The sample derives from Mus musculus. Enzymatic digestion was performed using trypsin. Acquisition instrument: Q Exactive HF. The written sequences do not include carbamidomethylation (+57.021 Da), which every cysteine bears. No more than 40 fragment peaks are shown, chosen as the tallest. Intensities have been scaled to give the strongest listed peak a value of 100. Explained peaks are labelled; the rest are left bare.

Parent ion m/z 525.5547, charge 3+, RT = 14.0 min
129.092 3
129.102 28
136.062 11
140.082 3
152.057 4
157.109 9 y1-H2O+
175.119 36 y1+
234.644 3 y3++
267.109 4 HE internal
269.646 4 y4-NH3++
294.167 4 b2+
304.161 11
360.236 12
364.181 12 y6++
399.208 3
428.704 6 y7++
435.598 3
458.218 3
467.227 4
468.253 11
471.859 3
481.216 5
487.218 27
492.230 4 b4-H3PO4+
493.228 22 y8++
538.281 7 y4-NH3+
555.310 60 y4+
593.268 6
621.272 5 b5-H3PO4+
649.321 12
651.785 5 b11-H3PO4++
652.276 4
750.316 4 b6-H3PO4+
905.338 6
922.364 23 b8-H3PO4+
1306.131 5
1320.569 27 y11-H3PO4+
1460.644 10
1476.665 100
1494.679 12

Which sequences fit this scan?
RHES[+79.9663]EEGDSHRR
Assignment confidence: 0.99